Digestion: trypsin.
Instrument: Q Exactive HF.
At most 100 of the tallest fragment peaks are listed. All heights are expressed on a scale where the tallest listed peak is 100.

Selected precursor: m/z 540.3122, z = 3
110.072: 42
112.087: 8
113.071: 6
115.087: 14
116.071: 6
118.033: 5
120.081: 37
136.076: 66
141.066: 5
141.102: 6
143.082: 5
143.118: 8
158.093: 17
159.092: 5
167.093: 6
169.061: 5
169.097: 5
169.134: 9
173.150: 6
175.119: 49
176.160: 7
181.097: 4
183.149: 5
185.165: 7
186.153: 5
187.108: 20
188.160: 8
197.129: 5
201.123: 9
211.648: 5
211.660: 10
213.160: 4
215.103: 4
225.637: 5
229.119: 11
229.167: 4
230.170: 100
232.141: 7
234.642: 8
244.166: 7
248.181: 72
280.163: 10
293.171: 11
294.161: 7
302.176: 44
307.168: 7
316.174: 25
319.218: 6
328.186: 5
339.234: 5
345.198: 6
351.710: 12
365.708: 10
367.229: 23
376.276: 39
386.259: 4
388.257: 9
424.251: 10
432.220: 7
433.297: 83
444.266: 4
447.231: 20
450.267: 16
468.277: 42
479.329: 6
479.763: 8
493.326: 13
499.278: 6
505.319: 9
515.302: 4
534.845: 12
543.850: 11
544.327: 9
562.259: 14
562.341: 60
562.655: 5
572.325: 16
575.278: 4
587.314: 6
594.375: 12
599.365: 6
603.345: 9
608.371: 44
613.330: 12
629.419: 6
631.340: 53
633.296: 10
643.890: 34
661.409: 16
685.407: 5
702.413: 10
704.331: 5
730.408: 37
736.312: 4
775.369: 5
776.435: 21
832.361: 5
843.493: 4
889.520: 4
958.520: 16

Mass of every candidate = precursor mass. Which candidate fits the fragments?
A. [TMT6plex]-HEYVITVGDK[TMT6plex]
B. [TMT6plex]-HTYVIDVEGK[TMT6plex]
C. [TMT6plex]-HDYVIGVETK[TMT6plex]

The peptide is [TMT6plex]-HTYVIDVEGK[TMT6plex] (B). In terms of matched b and y ions, the counts are 3 for A, 16 for B and 2 for C.

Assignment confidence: almost certain
Identified fragments: {"y1": 376.28, "y2": 433.30, "y3": 562.34, "y4": 661.41, "y5": 776.44, "y6": 889.52, "b1": 367.23, "b2": 468.28, "b2^2": 234.64, "b3": 631.34, "b3^2": 316.17, "b4": 730.41, "b4^2": 365.71, "b5": 843.49, "b6": 958.52, "b6^2": 479.76, "y3-H2O": 544.33, "b2-H2O": 450.27, "b2-H2O^2": 225.64, "b3-H2O": 613.33, "b3-H2O^2": 307.17, "a1": 339.23, "a3": 603.35, "a4": 702.41, "internal-VI-CO": 185.17, "internal-DV-CO": 187.11, "internal-ID-CO": 201.12, "internal-VI": 213.16, "internal-DV": 215.10, "internal-ID": 229.12, "internal-VID": 328.19, "H immonium": 110.07, "Y immonium": 136.08, "tag ion": 230.17}